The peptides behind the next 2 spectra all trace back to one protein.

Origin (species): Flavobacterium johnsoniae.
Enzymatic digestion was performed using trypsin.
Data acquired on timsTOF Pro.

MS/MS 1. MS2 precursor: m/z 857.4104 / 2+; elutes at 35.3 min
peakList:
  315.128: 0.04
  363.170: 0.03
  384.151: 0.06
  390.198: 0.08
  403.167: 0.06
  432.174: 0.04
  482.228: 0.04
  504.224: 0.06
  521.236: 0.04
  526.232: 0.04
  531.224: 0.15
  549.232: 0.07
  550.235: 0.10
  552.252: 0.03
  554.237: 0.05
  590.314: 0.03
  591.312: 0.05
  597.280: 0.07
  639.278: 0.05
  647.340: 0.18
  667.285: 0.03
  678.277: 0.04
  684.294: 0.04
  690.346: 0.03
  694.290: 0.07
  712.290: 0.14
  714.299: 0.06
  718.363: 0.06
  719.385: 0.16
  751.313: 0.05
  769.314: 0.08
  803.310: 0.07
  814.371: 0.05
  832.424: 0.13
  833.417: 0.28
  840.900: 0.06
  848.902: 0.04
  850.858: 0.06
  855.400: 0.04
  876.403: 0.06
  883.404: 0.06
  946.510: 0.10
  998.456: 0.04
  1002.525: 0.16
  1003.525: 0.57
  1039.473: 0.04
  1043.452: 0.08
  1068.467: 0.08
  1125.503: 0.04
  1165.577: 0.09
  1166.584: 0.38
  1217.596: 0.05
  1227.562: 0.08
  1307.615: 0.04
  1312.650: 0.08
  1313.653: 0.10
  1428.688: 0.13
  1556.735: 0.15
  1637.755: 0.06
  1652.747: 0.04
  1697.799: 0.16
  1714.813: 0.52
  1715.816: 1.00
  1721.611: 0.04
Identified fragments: 390.20 -> y3 | 590.31 -> y5 | 647.34 -> y6 | 718.36 -> y7 | 832.42 -> y8 | 1002.53 -> y10 | 1165.58 -> y11 | 1312.65 -> y12 | 549.23 -> b6 | 712.29 -> b7 | 769.31 -> b8 | 384.15 -> b5-H2O | 531.22 -> b6-H2O | 694.29 -> b7-H2O | 751.31 -> b8-H2O | 1307.62 -> b14-NH3 | 521.24 -> a6 | 684.29 -> a7 | 848.90 -> p-NH3²⁺ | 315.13 -> internal-AGAD | 1313.65 -> y12 isotope
Peptide call: SAGADFYGINAGSIENK
Conf.: very high

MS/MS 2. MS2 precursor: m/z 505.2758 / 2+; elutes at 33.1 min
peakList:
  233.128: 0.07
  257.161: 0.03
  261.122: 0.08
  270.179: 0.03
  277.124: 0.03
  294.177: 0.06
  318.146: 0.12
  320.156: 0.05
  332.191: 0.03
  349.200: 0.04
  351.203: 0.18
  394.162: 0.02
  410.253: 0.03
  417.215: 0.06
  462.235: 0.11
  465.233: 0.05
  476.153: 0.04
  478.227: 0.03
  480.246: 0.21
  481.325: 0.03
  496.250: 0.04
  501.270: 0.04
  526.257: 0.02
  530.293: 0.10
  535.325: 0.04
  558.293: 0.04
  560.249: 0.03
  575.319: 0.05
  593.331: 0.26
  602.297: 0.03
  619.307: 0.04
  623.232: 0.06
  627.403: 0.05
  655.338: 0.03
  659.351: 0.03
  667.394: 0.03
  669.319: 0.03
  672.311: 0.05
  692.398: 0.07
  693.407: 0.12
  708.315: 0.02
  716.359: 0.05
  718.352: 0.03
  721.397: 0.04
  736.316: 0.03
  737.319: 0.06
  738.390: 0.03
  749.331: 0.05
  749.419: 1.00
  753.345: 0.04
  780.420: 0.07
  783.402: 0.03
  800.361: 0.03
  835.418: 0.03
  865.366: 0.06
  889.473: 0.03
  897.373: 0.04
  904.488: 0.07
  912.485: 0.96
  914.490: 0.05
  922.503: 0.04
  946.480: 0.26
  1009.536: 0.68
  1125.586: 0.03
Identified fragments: 294.18 -> y2 | 351.20 -> y3 | 480.25 -> y4 | 593.33 -> y5 | 692.40 -> y6 | 749.42 -> y7 | 912.49 -> y8 | 261.12 -> b2 | 318.15 -> b3 | 417.22 -> b4 | 530.29 -> b5 | 659.35 -> b6 | 716.36 -> b7 | 462.24 -> y4-H2O | 575.32 -> y5-H2O | 233.13 -> a2 | 1009.54 -> p | 270.18 -> internal-GVI
Peptide call: PYGVIEGFK
Conf.: very high

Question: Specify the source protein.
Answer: TonB-linked outer membrane protein, SusC/RagA family (SAMN05444388_10228, A0A1M5IBV6).

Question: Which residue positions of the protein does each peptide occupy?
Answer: SAGADFYGINAGSIENK (725-741), PYGVIEGFK (802-810).

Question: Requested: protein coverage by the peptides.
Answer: Sequence coverage is 3% (26 of 1010 residues).